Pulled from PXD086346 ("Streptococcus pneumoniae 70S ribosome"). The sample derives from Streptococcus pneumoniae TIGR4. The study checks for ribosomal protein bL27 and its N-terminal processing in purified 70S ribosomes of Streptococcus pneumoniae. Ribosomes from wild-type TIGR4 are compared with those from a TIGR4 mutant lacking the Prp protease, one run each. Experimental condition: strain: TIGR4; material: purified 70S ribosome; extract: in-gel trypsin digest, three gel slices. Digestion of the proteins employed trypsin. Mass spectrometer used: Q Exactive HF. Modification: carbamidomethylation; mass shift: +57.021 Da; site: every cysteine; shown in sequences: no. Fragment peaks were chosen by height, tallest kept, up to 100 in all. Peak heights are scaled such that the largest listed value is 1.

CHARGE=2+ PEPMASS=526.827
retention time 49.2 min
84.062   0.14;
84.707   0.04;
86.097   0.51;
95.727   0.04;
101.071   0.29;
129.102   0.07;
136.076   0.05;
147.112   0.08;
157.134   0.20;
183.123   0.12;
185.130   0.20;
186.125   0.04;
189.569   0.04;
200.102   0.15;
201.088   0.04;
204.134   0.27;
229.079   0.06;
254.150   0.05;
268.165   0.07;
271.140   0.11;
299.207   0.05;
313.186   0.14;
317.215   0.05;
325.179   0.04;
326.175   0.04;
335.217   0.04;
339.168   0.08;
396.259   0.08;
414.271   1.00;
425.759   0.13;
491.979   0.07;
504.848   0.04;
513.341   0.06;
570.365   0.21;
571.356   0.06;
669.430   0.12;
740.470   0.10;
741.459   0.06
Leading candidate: IAQAVGVPLGK, 0.99
Theoretical neutral mass: 1051.6390 Da; Source protein: Putative ribose-phosphate pyrophosphokinase 2 (prs2, P65241); Species: Streptococcus pneumoniae; Order not fixed by the main ion series: I1-A2
Matched peaks:
86.097: imm. L/I
101.071: imm. Q
129.102: y1-18
147.112: y1
157.134: a2
185.130: b2
186.125: y2-18
200.102: int. AQ
204.134: y2
254.150: int. GVP
268.165: int. PLG
271.140: int. AQA
299.207: y3-18
313.186: b3
317.215: y3
335.217: y7^2
396.259: y4-18
414.271: y4
513.341: y5
570.365: y6
669.430: y7
740.470: y8